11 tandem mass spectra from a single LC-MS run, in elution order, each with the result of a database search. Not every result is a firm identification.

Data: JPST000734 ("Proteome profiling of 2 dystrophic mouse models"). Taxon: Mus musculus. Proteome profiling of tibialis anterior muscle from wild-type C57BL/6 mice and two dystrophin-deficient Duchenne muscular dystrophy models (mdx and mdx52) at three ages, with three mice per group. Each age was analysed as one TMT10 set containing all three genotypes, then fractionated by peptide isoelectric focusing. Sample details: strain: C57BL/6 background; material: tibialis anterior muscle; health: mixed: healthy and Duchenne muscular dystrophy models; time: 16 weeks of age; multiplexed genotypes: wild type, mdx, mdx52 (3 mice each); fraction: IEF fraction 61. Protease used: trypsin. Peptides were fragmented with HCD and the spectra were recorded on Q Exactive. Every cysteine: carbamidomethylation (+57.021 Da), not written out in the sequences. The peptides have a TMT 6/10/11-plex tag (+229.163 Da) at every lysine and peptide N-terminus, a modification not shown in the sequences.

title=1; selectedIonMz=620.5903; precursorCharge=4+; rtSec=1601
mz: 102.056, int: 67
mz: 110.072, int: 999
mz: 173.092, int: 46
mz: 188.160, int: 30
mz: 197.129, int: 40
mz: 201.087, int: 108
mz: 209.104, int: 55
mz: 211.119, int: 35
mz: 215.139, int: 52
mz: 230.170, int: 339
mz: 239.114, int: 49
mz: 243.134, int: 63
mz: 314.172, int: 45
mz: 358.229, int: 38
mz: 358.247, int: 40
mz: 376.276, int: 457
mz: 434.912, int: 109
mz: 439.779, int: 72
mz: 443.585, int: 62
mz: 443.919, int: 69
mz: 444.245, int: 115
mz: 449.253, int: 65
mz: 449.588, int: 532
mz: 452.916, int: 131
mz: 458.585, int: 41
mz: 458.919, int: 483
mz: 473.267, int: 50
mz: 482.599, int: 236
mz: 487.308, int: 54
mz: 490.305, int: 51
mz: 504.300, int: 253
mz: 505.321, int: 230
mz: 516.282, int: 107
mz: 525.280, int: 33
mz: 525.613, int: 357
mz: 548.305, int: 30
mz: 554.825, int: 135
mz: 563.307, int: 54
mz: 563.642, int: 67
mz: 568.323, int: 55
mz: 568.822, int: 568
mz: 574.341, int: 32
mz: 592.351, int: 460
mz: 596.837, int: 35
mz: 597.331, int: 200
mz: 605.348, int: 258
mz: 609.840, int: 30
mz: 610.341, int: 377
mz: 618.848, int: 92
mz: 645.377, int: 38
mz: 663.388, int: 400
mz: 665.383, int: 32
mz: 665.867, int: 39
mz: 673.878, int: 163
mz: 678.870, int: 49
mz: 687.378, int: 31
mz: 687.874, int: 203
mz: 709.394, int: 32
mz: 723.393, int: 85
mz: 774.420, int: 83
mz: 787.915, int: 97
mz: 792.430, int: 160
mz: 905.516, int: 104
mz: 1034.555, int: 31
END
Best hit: QKYEETHAELEASQ[Deamidated]K, probability 0.99
Cleavages seen: 13 of 14
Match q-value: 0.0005
Order not fixed by the main ion series: T6-H7
Interpreted peaks:
376.276 → y1 +K
505.321 → y2 +Q[Deamidated]
592.351 → y3 +S
663.388 → y4 +A
792.430 → y5 +E
905.516 → y6 +L
1034.555 → y7 +E
358.229 → b1 +Q
358.247 → b2(2+) +K
439.779 → b3(2+) +Y
504.300 → b4(2+) +E
568.822 → b5(2+) +E
687.874 → b7(2+) +TH
458.919 → b7(3+)
723.393 → b8(2+) +A
482.599 → b8(3+)
787.915 → b9(2+) +E
525.613 → b9(3+)
563.307 → b10(3+) +L
487.308 → y2-H2O
574.341 → y3-H2O
645.377 → y4-H2O
774.420 → y5-H2O
610.341 → b6-H2O(2+)
678.870 → b7-H2O(2+)
173.092 → int(AE-CO)
201.087 → int(AE)
209.104 → int(HA)
211.119 → int(TH-CO)
215.139 → int(EL-CO)
239.114 → int(TH)
243.134 → int(EL)
314.172 → int(AEL)
102.056 → imm E
110.072 → imm H
230.170 → tag ion
563.642 → b10(3+) 13C

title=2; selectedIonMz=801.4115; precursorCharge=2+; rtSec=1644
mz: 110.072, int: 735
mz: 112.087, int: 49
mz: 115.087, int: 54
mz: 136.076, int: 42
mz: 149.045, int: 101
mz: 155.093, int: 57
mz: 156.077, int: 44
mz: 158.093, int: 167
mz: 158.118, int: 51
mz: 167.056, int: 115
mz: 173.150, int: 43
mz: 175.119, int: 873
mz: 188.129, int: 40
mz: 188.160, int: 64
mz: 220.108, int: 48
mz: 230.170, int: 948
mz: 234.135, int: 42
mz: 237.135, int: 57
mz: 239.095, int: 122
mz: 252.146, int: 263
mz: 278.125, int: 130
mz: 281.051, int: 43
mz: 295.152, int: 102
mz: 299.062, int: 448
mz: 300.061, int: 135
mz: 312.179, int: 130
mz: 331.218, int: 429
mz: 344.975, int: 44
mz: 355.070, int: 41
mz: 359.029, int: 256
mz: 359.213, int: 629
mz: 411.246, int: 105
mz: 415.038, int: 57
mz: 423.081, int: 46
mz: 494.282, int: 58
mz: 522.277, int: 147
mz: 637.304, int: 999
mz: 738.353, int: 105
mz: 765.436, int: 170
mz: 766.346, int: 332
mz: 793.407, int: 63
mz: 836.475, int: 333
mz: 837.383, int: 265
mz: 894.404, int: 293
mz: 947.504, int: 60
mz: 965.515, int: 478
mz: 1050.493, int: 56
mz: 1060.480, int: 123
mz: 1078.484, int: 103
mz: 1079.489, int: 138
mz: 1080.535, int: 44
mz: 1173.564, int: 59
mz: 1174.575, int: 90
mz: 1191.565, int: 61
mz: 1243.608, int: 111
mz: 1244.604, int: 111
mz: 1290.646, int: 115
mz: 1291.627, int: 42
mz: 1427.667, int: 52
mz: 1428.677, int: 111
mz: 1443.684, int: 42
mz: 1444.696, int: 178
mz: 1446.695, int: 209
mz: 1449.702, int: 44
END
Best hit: EYDEAGPSIVHR, probability 0.99
Cleavages seen: 10 of 11
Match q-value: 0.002
Order not fixed by the main ion series: P7-S8
Interpreted peaks:
175.119 → y1 +R
312.179 → y2 +H
411.246 → y3 +V
765.436 → y7
836.475 → y8 +A
965.515 → y9 +E
1080.535 → y10 +D
1243.608 → y11 +Y
359.213 → b1 +E
522.277 → b2 +Y
637.304 → b3 +D
766.346 → b4 +E
837.383 → b5 +A
894.404 → b6 +G
1078.484 → b8 +PS
1191.565 → b9 +I
1290.646 → b10 +V
158.093 → y1-NH3
295.152 → y2-NH3
947.504 → y9-H2O
1060.480 → b8-H2O
1173.564 → b9-H2O
331.218 → a1
494.282 → a2
738.353 → a4
1050.493 → a8
237.135 → int(VH)
110.072 → imm H
112.087 → imm R-NH3
136.076 → imm Y
230.170 → tag ion
1079.489 → b8 13C
1244.604 → y11 13C

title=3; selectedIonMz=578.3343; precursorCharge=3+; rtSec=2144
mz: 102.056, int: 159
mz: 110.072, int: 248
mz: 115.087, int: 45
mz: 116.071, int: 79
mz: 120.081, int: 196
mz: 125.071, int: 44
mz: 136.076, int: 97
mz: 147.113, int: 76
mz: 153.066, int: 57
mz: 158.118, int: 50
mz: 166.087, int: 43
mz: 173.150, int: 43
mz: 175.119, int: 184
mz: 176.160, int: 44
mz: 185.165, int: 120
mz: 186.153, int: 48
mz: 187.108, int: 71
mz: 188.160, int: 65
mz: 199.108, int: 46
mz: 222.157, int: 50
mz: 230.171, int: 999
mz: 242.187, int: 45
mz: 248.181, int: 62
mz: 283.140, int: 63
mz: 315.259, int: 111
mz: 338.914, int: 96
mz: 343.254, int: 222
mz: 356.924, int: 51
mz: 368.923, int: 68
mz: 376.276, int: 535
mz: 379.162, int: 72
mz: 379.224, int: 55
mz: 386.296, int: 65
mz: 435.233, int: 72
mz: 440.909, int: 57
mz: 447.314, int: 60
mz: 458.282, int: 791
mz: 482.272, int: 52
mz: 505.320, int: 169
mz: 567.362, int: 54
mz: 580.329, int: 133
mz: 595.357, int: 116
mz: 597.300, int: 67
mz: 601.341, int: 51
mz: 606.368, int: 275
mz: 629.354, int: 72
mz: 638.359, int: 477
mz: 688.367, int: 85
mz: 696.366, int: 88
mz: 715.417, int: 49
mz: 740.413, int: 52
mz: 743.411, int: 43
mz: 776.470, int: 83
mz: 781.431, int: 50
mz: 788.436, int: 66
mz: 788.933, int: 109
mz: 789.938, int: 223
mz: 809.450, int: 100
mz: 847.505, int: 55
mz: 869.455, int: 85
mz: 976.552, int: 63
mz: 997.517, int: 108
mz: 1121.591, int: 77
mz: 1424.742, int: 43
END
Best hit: LDE[Methyl]REAGITEK, probability 0.90
Cleavages seen: 9 of 10
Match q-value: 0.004
Protein match: Triosephosphate isomerase (Tpi1, P17751)
Order not fixed by the main ion series: G7-I8
Interpreted peaks:
376.276 → y1 +K
505.320 → y2 +E
606.368 → y3 +T
776.470 → y5 +GI
847.505 → y6 +A
976.552 → y7 +E
638.359 → y9(2+) +E[Methyl]R
343.254 → b1 +L
458.282 → b2 +D
601.341 → b3 +E[Methyl]
379.224 → b4(2+) +R
629.354 → y9-H2O(2+)
740.413 → b4-NH3
869.455 → b5-NH3
435.233 → b5-NH3(2+)
997.517 → b7-NH3
315.259 → a1
102.056 → imm E
230.171 → tag ion

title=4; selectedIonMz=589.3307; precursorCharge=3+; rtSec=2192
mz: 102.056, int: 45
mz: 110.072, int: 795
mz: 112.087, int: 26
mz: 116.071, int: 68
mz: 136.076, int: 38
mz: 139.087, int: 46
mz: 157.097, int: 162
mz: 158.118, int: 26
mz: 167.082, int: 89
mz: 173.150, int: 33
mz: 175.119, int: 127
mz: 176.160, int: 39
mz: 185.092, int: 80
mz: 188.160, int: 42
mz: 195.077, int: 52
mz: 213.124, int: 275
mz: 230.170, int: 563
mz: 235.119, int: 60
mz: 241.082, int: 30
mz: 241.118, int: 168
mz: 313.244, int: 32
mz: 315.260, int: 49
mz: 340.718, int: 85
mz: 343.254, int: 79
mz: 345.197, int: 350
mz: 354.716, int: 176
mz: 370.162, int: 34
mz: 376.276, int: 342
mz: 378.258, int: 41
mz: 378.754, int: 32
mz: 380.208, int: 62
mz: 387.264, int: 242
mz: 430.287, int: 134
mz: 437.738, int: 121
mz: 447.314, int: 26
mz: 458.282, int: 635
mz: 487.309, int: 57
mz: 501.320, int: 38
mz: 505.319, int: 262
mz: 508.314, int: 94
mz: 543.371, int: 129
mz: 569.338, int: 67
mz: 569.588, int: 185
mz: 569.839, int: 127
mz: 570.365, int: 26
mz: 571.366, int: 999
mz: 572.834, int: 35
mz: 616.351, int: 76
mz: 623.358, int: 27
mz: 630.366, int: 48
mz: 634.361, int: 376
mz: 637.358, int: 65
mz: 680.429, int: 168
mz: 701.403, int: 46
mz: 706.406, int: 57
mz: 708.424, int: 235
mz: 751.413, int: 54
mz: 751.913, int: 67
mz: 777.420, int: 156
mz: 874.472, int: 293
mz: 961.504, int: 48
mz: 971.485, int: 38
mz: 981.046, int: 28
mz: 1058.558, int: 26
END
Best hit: DLLHPSPE[Methyl]EEK, probability 0.90
Cleavages seen: 10 of 10
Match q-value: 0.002
Protein match: Small ribosomal subunit protein eS27 (Rps27, Q6ZWU9)
Order not fixed by the main ion series: none
Interpreted peaks:
376.276 → y1 +K
505.319 → y2 +E
634.361 → y3 +E
777.420 → y4 +E[Methyl]
874.472 → y5 +P
437.738 → y5(2+)
961.504 → y6 +S
1058.558 → y7 +P
345.197 → b1 +D
458.282 → b2 +L
571.366 → b3 +L
708.424 → b4 +H
354.716 → b4(2+)
487.309 → y2-H2O
616.351 → y3-H2O
380.208 → y4-H2O(2+)
430.287 → a2
543.371 → a3
680.429 → a4
157.097 → int(PS-CO)
167.082 → int(PS-H2O)
185.092 → int(PS)
213.124 → int(PE[Methyl]-CO)
235.119 → int(HP)
241.118 → int(PE[Methyl])
370.162 → int(PE[Methyl]E)
102.056 → imm E
110.072 → imm H
230.170 → tag ion

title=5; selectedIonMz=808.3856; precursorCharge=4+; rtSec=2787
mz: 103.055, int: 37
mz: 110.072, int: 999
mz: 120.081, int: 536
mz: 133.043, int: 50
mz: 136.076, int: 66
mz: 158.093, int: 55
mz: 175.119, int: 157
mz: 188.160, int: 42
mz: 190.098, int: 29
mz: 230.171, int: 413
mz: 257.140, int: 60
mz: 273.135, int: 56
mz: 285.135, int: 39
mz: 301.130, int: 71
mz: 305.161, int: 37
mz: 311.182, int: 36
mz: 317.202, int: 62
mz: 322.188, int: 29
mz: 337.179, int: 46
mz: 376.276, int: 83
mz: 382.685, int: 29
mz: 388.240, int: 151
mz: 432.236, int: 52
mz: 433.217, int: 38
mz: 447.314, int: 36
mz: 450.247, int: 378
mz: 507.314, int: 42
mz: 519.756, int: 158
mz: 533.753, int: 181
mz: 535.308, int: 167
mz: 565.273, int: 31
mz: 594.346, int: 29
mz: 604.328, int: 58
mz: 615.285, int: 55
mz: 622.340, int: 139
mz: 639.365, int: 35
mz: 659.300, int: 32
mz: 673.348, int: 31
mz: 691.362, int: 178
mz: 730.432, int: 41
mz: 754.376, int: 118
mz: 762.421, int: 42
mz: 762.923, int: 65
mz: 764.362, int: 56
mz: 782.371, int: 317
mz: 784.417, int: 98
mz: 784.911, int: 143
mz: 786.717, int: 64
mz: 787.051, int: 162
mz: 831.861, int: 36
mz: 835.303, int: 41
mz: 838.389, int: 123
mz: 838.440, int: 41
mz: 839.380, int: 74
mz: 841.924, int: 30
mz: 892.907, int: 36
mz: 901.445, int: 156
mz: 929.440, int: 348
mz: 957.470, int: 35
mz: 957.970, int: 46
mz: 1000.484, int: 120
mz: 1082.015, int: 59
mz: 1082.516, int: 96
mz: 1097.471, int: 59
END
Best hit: SAFSCFHYSTEDIKGSDCIDQFR picked at isotope +2, probability 0.99
Cleavages seen: 15 of 22
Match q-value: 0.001
Protein match: Mitochondrial intermembrane space import and assembly protein 40 (Chchd4, Q8VEA4)
Order not fixed by the main ion series: S9-E11, D12-K14, G15-D17, C18-I19
Interpreted peaks:
175.119 → y1 +R
322.188 → y2 +F
450.247 → y3 +Q
565.273 → y4 +D
838.389 → y6 +CI
1097.471 → y9 +GSD
841.924 → y12(2+) +DIK
1000.484 → y15(2+) +STE
1082.015 → y16(2+) +Y
317.202 → b1 +S
388.240 → b2 +A
535.308 → b3 +F
622.340 → b4 +S
782.371 → b5 +C
929.440 → b6 +F
533.753 → b7(2+) +H
615.285 → b8(2+) +Y
158.093 → y1-NH3
305.161 → y2-NH3
432.236 → y3-H2O
433.217 → y3-NH3
604.328 → b4-H2O
764.362 → b5-H2O
507.314 → a3
594.346 → a4
754.376 → a5
901.445 → a6
257.140 → int(FH-CO)
273.135 → int(HY-CO)
285.135 → int(FH)
301.130 → int(HY)
110.072 → imm H
120.081 → imm F
133.043 → imm C(cam)
136.076 → imm Y
230.171 → tag ion
1082.516 → y16(2+) 13C

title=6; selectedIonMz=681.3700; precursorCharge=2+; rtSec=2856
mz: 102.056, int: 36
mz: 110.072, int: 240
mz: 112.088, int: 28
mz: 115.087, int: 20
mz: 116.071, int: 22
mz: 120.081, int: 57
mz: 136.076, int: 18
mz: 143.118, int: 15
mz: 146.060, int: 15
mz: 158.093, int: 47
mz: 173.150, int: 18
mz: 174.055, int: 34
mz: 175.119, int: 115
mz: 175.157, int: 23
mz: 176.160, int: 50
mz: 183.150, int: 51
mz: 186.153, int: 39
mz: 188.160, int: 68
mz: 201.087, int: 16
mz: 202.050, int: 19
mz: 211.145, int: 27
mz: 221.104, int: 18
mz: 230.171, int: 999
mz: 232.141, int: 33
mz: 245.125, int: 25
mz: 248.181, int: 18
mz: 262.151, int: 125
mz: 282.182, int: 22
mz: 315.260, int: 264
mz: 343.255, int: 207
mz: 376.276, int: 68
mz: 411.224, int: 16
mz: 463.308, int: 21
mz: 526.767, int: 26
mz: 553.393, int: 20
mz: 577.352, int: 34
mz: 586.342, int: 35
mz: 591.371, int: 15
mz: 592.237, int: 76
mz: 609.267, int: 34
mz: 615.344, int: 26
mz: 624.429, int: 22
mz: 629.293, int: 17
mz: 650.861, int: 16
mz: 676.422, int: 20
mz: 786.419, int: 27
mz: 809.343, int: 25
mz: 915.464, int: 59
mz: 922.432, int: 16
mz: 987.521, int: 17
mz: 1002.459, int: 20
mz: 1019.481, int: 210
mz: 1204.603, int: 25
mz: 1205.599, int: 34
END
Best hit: IPLAEW[Dioxidation]ESR, probability 0.90
Cleavages seen: 7 of 8
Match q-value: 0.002
Protein match: Cytochrome b-c1 complex subunit 1, mitochondrial (Uqcrc1, Q9CZ13)
Order not fixed by the main ion series: W6-E7
Interpreted peaks:
175.119 → y1 +R
262.151 → y2 +S
609.267 → y4 +W[Dioxidation]E
809.343 → y6 +AE
922.432 → y7 +L
1019.481 → y8 +P
343.255 → b1 +I
553.393 → b3 +PL
624.429 → b4 +A
158.093 → y1-NH3
245.125 → y2-NH3
592.237 → y4-NH3
1002.459 → y8-NH3
315.260 → a1
282.182 → int(PLA)
411.224 → int(PLAE)
629.293 → int(PLAEW[Dioxidation])
102.056 → imm E
112.088 → imm R-NH3
230.171 → tag ion

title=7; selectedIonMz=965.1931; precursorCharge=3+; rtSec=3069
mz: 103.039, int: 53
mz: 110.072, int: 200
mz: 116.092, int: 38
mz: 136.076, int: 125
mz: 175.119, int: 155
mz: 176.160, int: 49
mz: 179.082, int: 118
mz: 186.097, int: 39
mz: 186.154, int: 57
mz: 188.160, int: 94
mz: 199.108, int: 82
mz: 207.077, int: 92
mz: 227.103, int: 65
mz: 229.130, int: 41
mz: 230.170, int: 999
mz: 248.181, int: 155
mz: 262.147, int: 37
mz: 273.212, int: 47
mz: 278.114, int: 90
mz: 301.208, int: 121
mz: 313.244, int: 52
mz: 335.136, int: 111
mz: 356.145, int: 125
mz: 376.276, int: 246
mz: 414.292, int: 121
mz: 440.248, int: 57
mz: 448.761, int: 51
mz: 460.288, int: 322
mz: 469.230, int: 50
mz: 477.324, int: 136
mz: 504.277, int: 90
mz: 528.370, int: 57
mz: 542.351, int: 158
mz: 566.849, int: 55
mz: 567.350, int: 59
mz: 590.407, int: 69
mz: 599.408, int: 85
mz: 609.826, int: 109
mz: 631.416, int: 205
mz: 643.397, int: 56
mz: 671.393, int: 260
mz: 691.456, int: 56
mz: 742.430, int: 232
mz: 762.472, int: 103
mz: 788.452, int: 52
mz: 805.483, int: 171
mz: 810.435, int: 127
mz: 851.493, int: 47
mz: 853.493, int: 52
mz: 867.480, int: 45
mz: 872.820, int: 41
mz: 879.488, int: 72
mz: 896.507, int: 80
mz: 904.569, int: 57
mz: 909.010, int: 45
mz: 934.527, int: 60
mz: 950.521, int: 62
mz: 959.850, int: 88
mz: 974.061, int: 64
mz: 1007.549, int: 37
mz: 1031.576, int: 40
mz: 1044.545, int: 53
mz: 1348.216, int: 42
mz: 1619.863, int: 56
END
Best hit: QLAEAHAQAKAQAELEAQELQ[Deamidated]R picked at isotope +1, probability 0.40 / QLAEAHAQAKAQAELEAQ[Deamidated]ELQR picked at isotope +1, probability 0.25 / something else, probability 0.35
Interpreted peaks, assuming the first:
175.119 → y1 +R
1007.549 → y16(2+)
542.351 → b3 +QLA
671.393 → b4 +E
742.430 → b5 +A
879.488 → b6 +H
440.248 → b6(2+)
950.521 → b7 +A
853.493 → b12(2+)
643.397 → a4
851.493 → a6
110.072 → imm H
230.170 → tag ion

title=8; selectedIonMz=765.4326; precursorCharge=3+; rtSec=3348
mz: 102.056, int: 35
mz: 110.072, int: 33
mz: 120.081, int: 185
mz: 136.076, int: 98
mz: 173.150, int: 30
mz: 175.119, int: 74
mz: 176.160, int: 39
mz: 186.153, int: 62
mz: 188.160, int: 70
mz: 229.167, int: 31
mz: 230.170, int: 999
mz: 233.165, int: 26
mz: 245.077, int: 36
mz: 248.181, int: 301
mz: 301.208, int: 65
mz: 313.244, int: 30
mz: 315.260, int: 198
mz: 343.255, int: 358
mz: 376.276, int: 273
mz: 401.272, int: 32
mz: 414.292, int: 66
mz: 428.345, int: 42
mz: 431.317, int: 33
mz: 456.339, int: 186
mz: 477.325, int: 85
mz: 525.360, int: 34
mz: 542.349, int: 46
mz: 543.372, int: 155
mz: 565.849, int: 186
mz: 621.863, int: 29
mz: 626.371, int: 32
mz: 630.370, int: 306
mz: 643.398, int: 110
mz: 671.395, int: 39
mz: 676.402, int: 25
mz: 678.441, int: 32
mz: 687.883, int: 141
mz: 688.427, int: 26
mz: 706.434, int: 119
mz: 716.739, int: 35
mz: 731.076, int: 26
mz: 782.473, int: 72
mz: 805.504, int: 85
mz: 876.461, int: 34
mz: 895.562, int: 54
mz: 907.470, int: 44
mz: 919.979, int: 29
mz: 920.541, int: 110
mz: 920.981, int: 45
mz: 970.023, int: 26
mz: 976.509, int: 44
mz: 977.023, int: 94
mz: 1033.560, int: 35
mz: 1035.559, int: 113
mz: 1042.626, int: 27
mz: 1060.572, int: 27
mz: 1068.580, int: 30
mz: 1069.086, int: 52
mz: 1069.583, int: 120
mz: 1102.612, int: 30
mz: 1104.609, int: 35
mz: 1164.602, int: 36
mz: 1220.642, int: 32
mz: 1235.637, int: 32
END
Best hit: LLSYVDDEAFIRD[Dehydrated]VAK, probability 0.85 / something else, probability 0.15
Cleavages seen: 11 of 15
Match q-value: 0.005
Order not fixed by the main ion series: F10-R12, D13-A15
Interpreted peaks:
376.276 → y1 +K
643.398 → y4 +D[Dehydrated]VA
565.849 → y8(2+)
630.370 → y9(2+) +E
687.883 → y10(2+) +D
876.461 → y13(2+) +YVD
919.979 → y14(2+) +S
343.255 → b1 +L
456.339 → b2 +L
543.372 → b3 +S
706.434 → b4 +Y
805.504 → b5 +V
1035.559 → b7 +DD
1164.602 → b8 +E
1235.637 → b9 +A
626.371 → y4-NH3
782.473 → y5-NH3
895.562 → y6-NH3
1042.626 → y7-NH3
525.360 → b3-H2O
688.427 → b4-H2O
315.260 → a1
428.345 → a2
678.441 → a4
245.077 → int(DE)
102.056 → imm E
120.081 → imm F
136.076 → imm Y
230.170 → tag ion

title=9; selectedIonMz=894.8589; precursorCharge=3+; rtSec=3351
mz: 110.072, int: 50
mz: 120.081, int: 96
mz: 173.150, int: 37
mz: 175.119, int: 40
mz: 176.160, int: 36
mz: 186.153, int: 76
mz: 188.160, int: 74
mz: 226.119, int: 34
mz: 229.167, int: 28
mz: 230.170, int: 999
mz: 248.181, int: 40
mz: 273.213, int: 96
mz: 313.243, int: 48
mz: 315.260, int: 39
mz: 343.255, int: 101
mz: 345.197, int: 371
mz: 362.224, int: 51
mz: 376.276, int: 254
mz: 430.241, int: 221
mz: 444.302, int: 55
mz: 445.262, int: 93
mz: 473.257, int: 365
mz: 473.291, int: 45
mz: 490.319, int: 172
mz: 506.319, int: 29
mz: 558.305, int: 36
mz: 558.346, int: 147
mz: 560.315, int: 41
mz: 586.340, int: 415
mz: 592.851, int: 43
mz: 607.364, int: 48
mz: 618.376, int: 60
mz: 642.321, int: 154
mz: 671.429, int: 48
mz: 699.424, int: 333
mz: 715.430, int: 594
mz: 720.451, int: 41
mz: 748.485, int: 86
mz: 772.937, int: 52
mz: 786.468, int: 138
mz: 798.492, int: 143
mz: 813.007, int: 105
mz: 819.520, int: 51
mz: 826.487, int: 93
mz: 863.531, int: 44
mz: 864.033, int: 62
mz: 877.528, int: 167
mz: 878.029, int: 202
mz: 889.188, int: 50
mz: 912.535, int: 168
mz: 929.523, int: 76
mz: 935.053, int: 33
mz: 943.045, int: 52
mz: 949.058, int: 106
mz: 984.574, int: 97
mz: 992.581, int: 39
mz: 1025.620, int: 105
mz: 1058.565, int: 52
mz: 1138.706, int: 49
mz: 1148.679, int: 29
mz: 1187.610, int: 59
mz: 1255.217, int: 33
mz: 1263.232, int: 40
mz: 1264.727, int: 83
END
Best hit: no confident match

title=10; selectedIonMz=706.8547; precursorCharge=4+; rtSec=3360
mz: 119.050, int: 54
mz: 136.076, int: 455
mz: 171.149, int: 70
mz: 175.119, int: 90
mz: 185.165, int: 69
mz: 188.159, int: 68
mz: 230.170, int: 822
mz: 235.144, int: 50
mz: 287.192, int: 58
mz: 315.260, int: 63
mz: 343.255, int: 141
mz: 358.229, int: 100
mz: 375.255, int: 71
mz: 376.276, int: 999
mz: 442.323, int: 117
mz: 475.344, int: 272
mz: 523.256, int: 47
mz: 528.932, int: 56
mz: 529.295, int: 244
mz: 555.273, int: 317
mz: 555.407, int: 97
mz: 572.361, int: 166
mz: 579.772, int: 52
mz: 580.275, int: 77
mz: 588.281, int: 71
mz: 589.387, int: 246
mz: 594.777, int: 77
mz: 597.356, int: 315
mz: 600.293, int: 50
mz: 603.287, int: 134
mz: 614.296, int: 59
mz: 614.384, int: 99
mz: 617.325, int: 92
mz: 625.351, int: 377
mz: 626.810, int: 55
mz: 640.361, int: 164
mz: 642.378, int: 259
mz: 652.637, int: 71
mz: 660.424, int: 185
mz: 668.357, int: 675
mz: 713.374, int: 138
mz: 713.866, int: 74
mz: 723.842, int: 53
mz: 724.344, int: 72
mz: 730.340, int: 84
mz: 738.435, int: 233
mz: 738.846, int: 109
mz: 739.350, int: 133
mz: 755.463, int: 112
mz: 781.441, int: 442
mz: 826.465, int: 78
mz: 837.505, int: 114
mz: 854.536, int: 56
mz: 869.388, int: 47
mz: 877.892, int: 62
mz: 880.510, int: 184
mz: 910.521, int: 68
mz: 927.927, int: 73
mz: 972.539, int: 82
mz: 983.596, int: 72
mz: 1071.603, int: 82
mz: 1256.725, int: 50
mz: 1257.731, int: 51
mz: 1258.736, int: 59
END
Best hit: HPEMADQARMPYTN[Deamidated]AVIHEVQR picked at isotope +1, probability 0.45 / HPEMADQARMPYTNAVIHEVQR picked at isotope +2, probability 0.05 / HPEMADQ[Deamidated]ARMPYTNAVIHEVQR picked at isotope +1, probability 0.05 / something else, probability 0.45
Interpreted peaks, assuming the first:
175.119 → y1 +R
668.357 → y5
781.441 → y6 +I
880.510 → y7 +V
555.273 → b8(2+)
136.076 → imm Y

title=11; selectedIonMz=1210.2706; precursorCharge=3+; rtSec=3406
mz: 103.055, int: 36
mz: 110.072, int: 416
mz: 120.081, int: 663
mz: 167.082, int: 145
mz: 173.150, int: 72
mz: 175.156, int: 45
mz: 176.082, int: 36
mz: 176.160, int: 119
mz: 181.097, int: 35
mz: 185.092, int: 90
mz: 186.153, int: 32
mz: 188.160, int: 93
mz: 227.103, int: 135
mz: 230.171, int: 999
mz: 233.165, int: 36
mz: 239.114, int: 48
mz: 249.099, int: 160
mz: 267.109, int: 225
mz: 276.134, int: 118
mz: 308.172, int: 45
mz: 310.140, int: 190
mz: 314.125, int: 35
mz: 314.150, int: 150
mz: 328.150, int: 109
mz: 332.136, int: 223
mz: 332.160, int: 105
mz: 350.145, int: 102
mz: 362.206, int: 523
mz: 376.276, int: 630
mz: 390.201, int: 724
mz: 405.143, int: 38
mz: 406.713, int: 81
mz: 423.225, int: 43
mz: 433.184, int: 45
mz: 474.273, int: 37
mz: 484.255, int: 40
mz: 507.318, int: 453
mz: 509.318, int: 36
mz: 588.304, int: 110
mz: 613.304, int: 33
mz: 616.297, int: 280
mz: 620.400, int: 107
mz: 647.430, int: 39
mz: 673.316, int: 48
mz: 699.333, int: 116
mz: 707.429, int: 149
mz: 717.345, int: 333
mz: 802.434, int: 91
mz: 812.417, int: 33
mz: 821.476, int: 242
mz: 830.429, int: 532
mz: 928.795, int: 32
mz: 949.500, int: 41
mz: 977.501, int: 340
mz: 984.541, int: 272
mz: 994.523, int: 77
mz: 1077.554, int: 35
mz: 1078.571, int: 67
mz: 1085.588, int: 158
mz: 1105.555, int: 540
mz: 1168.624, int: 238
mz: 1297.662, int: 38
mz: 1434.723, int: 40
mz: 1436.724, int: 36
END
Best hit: CPETLFQPSFIGMESAGIHET[Dehydrated]TYNSIMK, probability 0.85 / something else, probability 0.15
Cleavages seen: 16 of 27
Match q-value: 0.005
Order not fixed by the main ion series: P2-E3, P8-I18
Interpreted peaks:
376.276 → y1 +K
507.318 → y2 +M
620.400 → y3 +I
707.429 → y4 +S
821.476 → y5 +N
984.541 → y6 +Y
1085.588 → y7 +T
1168.624 → y8 +T[Dehydrated]
1297.662 → y9 +E
1434.723 → y10 +H
390.201 → b1 +C
616.297 → b3 +PE
717.345 → b4 +T
830.429 → b5 +L
977.501 → b6 +F
1105.555 → b7 +Q
699.333 → b4-H2O
812.417 → b5-H2O
362.206 → a1
588.304 → a3
802.434 → a5
949.500 → a6
1077.554 → a7
167.082 → int(PS-H2O)
185.092 → int(PS)
227.103 → int(PE)
239.114 → int(HE-CO)
249.099 → int(HE-H2O)
267.109 → int(HE)
276.134 → int(FQ)
308.172 → int(GIH)
310.140 → int(PET-H2O)
314.150 → int(PSF-H2O)
328.150 → int(PET)
332.136 → int(HET[Dehydrated]-H2O)
332.160 → int(PSF)
350.145 → int(HET[Dehydrated])
405.143 → int(GMES)
110.072 → imm H
120.081 → imm F
230.171 → tag ion